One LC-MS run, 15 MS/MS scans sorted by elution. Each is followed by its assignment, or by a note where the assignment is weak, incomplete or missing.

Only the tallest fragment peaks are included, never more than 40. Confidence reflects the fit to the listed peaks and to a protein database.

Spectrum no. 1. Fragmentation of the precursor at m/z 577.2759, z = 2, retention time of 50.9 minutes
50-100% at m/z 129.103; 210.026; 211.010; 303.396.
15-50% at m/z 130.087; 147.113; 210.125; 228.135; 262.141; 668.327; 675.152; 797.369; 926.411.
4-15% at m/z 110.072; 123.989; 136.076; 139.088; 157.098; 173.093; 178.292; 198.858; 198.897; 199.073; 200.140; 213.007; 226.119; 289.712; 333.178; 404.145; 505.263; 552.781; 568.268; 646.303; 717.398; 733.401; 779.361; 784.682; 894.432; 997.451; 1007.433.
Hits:
* (fo)-KAEEYATADK | 90%
Bond coverage: 8 of 9
Protein match: Heat shock 70 kDa protein cognate 5 (Hsc70-5, P29845)
Protein positions: 564-573
Taxon: Drosophila melanogaster
Marked peaks: a1 = 129.10; y1-NH3 = 130.09; Imm-Y = 136.08; y1 = 147.11; b1 = 157.10; internal AT = 173.09; a2 = 200.14; b2-H2O = 210.13; b2 = 228.14; y2 = 262.14; y3 = 333.18; y5 = 505.26; precursor-H2O^2+ = 568.27; y6 = 668.33; y7-H2O = 779.36; y7 = 797.37; y8 = 926.41; y9 = 997.45; b9 = 1007.43

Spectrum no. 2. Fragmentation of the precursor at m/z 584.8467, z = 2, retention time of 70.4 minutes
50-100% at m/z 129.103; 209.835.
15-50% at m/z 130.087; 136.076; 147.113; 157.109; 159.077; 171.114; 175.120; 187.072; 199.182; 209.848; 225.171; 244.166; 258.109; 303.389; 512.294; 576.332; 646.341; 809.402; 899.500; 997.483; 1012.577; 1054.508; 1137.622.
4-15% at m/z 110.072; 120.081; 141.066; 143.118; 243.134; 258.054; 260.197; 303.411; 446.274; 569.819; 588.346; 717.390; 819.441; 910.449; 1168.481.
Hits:
* RIPVGAETLGR | 99%
Bond coverage: 4 of 10
Marked peaks: y1-H2O = 157.11; y1 = 175.12; y4 = 446.27; precursor-NH3^2+ = 576.33; y9 = 899.50; y10 = 1012.58

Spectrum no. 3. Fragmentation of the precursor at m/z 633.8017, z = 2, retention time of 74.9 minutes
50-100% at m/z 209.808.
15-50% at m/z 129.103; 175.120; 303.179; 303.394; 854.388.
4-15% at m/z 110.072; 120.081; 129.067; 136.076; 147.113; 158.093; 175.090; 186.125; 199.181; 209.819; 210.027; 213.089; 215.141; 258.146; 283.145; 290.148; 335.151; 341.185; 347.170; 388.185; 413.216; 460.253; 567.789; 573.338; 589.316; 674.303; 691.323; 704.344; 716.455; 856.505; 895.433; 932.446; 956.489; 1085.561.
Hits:
* (fo)-RLDYQVEC(cam)R | 75%
* something unlisted | 25%
Marked peaks: Imm-Y = 136.08; y1-NH3 = 158.09; y1 = 175.12; y2 = 335.15; b3 = 413.22; y5 = 691.32; b5 = 704.34; y6 = 854.39; b7 = 932.45

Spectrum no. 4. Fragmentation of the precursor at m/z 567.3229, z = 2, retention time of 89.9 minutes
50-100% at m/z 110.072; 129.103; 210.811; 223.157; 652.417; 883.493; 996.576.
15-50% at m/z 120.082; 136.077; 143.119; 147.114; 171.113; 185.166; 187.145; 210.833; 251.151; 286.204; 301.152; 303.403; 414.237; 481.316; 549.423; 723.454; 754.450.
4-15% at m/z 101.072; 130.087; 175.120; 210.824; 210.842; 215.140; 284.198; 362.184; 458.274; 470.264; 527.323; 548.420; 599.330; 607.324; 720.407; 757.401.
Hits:
* HIEVQLLGD(-h2o)K | 90%
Bond coverage: 7 of 9
Protein match: Pyruvate carboxylase (Pcb, Q0E9E2)
Protein positions: 246-255
Taxon: Drosophila melanogaster
Marked peaks: Imm-Q = 101.07; Imm-H = 110.07; y1-H2O = 129.10; y1-NH3 = 130.09; internal LG-CO = 143.12; y1 = 147.11; internal LG = 171.11; a2 = 223.16; b2 = 251.15; internal LLG = 284.20; y3 = 301.15; b3-H2O = 362.18; y4 = 414.24; internal IEVQ = 470.26; y5 = 527.32; b5 = 607.32; b6 = 720.41; y7 = 754.45; y8 = 883.49; y9 = 996.58

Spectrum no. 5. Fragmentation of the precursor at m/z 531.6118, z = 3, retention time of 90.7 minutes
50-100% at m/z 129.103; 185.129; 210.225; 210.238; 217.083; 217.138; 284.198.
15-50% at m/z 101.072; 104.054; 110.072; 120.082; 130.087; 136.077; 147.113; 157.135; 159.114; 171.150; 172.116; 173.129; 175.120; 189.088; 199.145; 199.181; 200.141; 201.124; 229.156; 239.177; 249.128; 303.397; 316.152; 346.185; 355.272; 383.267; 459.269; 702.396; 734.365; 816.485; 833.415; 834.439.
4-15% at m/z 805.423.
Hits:
* SEVLSLTQQM(ox)IGNR as its M+1 isotope | 90%
Bond coverage: 6 of 13
Protein match: Succinate--CoA ligase [GDP-forming] subunit beta, mitochondrial (ScsbetaG, Q9V470)
Protein positions: 96-109
Taxon: Drosophila melanogaster
Marked peaks: Imm-Q = 101.07; Imm-M = 104.05; y1 = 175.12; a2 = 189.09; b2 = 217.08; b3 = 316.15; y3 = 346.19; y4 = 459.27; y6 = 734.37

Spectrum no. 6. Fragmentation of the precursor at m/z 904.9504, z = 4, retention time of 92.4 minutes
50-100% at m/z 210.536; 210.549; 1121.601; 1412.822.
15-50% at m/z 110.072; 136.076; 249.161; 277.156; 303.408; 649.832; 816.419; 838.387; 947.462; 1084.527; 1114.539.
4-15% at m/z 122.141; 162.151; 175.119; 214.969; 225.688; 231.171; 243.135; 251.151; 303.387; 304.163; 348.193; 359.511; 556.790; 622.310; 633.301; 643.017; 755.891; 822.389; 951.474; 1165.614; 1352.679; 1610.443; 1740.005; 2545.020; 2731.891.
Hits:
* YLNNQPNPQQRPSHVTVSDINQHMLNVGEER as its M+2 isotope | 55%
* something unlisted | 45%
Marked peaks: Imm-H = 110.07; Imm-Y = 136.08; y1 = 175.12; a2 = 249.16; b2 = 277.16; y2 = 304.16; b5 = 633.30; y7 = 816.42; y8 = 947.46; y9 = 1084.53

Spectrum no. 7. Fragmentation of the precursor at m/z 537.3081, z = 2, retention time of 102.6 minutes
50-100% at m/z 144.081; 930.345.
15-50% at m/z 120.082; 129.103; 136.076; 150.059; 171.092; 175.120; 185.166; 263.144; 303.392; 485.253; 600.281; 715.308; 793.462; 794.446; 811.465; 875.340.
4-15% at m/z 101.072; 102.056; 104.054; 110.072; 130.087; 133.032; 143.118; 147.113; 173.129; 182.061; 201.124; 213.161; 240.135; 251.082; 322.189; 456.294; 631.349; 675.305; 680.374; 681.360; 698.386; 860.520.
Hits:
* QKLAQELLM | 80%
* something unlisted | 20%
Marked peaks: a1 = 101.07; Imm-E = 102.06; Imm-M = 104.05; y1 = 150.06; b2-NH3 = 240.14; y2 = 263.14; b6-H2O = 680.37; b6-NH3 = 681.36; b6 = 698.39; b7-H2O = 793.46; b7-NH3 = 794.45; b7 = 811.47

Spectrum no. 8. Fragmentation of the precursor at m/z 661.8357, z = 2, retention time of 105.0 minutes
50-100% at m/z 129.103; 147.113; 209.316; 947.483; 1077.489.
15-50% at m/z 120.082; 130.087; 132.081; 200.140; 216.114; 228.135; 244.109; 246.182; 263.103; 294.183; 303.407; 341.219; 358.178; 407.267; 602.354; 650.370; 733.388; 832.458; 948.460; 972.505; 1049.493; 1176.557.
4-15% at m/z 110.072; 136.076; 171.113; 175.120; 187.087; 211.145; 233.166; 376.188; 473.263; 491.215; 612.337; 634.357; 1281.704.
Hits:
* (fo)-FSLDVSRDEVK | 60%
* FS(fo)LDVSRDEVK | 20%
* something unlisted | 20%
Protein match: Glutamate dehydrogenase, mitochondrial (Gdh, P54385)
Protein positions: 143-153
Taxon: Drosophila melanogaster
Marked peaks for the first candidate: Imm-F = 120.08; y1-H2O = 129.10; y1-NH3 = 130.09; y1 = 147.11; y2 = 246.18; b2 = 263.10; b3-H2O = 358.18; b3 = 376.19; b4 = 491.22; y6 = 733.39; y7 = 832.46; y8 = 947.48; a9 = 1049.49; b9 = 1077.49; b10 = 1176.56

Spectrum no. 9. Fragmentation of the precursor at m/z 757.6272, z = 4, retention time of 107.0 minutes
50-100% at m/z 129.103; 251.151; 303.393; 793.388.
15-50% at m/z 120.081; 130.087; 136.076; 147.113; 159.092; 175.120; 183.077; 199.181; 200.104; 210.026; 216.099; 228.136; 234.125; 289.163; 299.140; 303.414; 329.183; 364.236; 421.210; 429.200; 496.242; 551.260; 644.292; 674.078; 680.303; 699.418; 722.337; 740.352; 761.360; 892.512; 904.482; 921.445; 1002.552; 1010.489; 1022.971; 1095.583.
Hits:
* IHIPPKNAMQSGTDNVNTWQIEFDNR as its M+2 isotope | 85%
* something unlisted | 15%
Bond coverage: 9 of 25
Protein match: NADH dehydrogenase [ubiquinone] iron-sulfur protein 4, mitochondrial (ND-18, Q9VWI0)
Protein positions: 86-111
Taxon: Drosophila melanogaster
Marked peaks: Imm-F = 120.08; Imm-W = 159.09; y1 = 175.12; b2 = 251.15; y2 = 289.16; b3 = 364.24; y4 = 551.26; y5 = 680.30; y6 = 793.39; y7 = 921.45; b9 = 1002.55

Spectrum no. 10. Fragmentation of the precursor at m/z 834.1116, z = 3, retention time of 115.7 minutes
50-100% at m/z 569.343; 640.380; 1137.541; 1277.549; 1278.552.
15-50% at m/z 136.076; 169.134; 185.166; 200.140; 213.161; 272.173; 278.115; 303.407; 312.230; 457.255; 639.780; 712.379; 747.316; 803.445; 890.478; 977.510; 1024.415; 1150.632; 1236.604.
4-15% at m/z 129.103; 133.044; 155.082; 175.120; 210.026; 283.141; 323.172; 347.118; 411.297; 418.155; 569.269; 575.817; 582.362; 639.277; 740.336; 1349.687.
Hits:
* VLVVGNPANTNALVC(cam)SSYAPSIPR as its M+1 isotope | 99%
Bond coverage: 14 of 23
Protein match: Malate dehydrogenase (Mdh1, Q8MQS7)
Protein positions: 126-149
Taxon: Drosophila melanogaster
Marked peaks: Imm-C(cam) = 133.04; Imm-Y = 136.08; y1 = 175.12; a2 = 185.17; b2 = 213.16; y2 = 272.17; internal NPA = 283.14; b3 = 312.23; b4 = 411.30; y10^2+ = 569.27; y5 = 569.34; b6 = 582.36; y6 = 640.38; y7 = 803.45; y8 = 890.48; y9 = 977.51; y10 = 1137.54; b12 = 1150.63; y11 = 1236.60; y12 = 1349.69

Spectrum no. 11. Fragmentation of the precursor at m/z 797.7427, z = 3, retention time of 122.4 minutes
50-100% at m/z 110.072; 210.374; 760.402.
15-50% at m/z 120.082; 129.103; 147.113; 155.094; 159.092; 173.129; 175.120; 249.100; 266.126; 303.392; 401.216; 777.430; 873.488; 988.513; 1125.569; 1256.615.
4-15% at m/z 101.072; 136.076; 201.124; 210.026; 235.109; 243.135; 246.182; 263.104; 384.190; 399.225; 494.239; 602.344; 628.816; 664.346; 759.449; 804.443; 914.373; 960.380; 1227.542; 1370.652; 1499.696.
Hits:
* HQLDAVLIENMHDIPYVPER as its M+2 isotope | 99%
Bond coverage: 13 of 19
Marked peaks: Imm-Q = 101.07; Imm-H = 110.07; Imm-Y = 136.08; y1 = 175.12; internal IE = 243.14; b2-NH3 = 249.10; b2 = 266.13; y3-NH3 = 384.19; internal LDAV = 399.23; y3 = 401.22; b4 = 494.24; y10^2+ = 628.82; b6 = 664.35; y6 = 760.40; b7 = 777.43; y7 = 873.49; y8 = 988.51; y9 = 1125.57; y10 = 1256.62; y11 = 1370.65; y12 = 1499.70

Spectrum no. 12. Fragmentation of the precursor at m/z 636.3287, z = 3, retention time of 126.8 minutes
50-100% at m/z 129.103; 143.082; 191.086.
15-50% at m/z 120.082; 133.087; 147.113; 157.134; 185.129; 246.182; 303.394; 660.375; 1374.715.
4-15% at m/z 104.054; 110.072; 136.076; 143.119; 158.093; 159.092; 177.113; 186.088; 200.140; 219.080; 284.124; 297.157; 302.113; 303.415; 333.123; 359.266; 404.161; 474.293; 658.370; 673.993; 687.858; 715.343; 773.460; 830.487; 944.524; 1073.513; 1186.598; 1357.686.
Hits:
* SMNAKPGEFNGLWDIVK as its M+1 isotope | 99%
Bond coverage: 12 of 16
Protein match: BcDNA.GH02431 (Dic1, Q9Y166)
Protein positions: 221-237
Taxon: Drosophila melanogaster
Marked peaks: Imm-M = 104.05; Imm-F = 120.08; y1-H2O = 129.10; y1 = 147.11; internal NA-CO = 158.09; Imm-W = 159.09; internal NA = 186.09; a2 = 191.09; internal AK = 200.14; b2 = 219.08; y2 = 246.18; internal PGE = 284.12; internal WD = 302.11; b3 = 333.12; y3 = 359.27; b4 = 404.16; y4 = 474.29; y5 = 660.38; y12^2+ = 687.86; y6 = 773.46; y7 = 830.49; y8 = 944.52; y12-NH3 = 1357.69; y12 = 1374.72

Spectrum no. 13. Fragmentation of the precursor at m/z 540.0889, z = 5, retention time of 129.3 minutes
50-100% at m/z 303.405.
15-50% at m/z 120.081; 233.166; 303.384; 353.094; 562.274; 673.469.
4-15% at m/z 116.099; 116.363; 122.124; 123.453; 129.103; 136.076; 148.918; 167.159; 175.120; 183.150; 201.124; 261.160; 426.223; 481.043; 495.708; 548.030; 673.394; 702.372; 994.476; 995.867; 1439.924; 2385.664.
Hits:
* IFPGHGNVIEEPIGKIEYYINHR as its M+1 isotope | 60%
* something unlisted | 40%
Marked peaks: Imm-F = 120.08; Imm-Y = 136.08; y1 = 175.12; a2 = 233.17; b2 = 261.16; y3 = 426.22; internal PGHGNV = 562.27; y5 = 702.37; y7 = 994.48

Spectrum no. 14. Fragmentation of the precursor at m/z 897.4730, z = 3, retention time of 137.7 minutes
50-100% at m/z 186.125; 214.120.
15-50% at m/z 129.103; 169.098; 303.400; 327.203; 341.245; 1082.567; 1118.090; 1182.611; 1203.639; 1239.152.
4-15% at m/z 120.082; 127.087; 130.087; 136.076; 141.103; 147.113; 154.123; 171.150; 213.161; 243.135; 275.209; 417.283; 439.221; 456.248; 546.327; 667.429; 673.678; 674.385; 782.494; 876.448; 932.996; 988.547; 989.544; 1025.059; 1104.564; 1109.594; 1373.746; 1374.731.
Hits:
* NVLEADALLGAIDGISQSQVQEAAKK with a sodium ion in place of a proton (+21.982 Da) (unlocalised) | 90%
Protein match: AT02348p (UQCR-C2, Q9VV75)
Protein positions: 391-416
Taxon: Drosophila melanogaster
Marked peaks: y1-H2O = 129.10; y1-NH3 = 130.09; y1 = 147.11; a2 = 186.13; internal VL = 213.16; b2 = 214.12; internal LE = 243.14; y2 = 275.21; b3 = 327.20; y4 = 417.28; b4-NH3 = 439.22; b4 = 456.25; y5 = 546.33; y6 = 674.39; y17^2+ = 876.45; y18^2+ = 933.00; y9 = 988.55; y19^2+ = 989.54; y20^2+ = 1025.06; y21^2+ = 1082.57; y22^2+ = 1118.09; y23^2+ = 1182.61; y11 = 1203.64; y24^2+ = 1239.15; y13 = 1373.75

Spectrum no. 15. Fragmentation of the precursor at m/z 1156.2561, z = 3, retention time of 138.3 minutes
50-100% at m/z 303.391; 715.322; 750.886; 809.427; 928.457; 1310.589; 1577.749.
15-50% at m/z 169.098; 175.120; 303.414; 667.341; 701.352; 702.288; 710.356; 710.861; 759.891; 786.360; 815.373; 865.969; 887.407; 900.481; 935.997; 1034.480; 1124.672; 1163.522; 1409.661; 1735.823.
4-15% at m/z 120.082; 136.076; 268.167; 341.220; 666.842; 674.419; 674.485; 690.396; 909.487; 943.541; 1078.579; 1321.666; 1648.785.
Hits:
* GYSADHALIPHGLSVVISAPAVFEFTAPAC(cam)PDR as its M+1 isotope | 99%
Bond coverage: 18 of 32
Marked peaks: Imm-F = 120.08; Imm-Y = 136.08; internal AP = 169.10; y1 = 175.12; internal PAV = 268.17; b13^2+ = 666.84; b13^2+ 13C = 667.34; b14-H2O^2+ = 701.35; b7 = 702.29; b14^2+ = 710.36; b14^2+ 13C = 710.86; y6 = 715.32; b15-H2O^2+ = 750.89; b15^2+ = 759.89; y7 = 786.36; b16^2+ = 809.43; b8 = 815.37; b17^2+ = 865.97; y8 = 887.41; b18-H2O^2+ = 900.48; b18^2+ = 909.49; b9 = 928.46; b19-H2O^2+ = 936.00; y9 = 1034.48; b22^2+ = 1078.58; y10 = 1163.52; y11 = 1310.59; y12 = 1409.66; y14 = 1577.75; y15 = 1648.79; y16 = 1735.82

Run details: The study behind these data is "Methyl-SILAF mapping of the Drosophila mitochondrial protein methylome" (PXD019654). Species sampled: Drosophila melanogaster. Larvae grown on holidic food with light or isotope-labelled serine; total larval proteins reduced, alkylated, trypsin-digested, desalted on C18; LC-MS/MS on Q Exactive HF. The proteins were cleaved with trypsin. Tandem mass spectra were obtained by HCD.